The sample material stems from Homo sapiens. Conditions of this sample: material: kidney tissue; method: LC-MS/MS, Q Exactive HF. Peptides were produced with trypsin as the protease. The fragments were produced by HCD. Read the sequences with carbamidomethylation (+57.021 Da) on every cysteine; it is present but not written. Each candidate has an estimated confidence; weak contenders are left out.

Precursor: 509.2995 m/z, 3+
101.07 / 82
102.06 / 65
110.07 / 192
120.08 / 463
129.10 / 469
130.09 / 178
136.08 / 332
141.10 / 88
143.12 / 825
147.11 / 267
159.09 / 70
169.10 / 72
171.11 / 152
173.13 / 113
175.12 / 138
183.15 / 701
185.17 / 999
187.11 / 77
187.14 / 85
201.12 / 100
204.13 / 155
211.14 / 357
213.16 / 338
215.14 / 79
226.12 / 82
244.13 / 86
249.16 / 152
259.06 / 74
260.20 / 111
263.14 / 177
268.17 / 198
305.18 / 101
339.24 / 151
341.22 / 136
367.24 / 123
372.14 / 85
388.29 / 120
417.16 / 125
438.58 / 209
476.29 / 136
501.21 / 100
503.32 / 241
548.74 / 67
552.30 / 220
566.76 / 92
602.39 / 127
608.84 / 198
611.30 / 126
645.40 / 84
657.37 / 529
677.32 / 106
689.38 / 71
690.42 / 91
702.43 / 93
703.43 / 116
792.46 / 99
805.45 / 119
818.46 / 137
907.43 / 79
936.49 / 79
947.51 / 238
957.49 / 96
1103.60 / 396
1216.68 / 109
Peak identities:
147.11,y(1) +K
260.20,y(2) +L
388.29,y(3) +K
503.32,y(4) +D
602.39,y(5) +V
703.43,y(6) +T
818.46,y(7) +D
947.51,y(8) +E
1103.60,y(10) +GV
552.30,y(10)++
1216.68,y(11) +L
608.84,y(11)++
657.37,y(12)++ +P
438.58,y(12)+++
213.16,b(2) +VL
129.10,y(1)-H2O
130.09,y(1)-NH3
690.42,b(7)-H2O
805.45,b(8)-H2O
185.17,a(2)
268.17,int(PLG)
367.24,int(PLGV)
611.30,int(PLGVED)
102.06,Imm-E
Match: VLPLGVEDTVDKLK - near certain
Formula: C69H120N16O22 | Precursor error: +0.2 ppm | Bond coverage: 11 of 13 | Organism: Homo sapiens | Order not fixed by the main ion series: V1-L2, G5-V6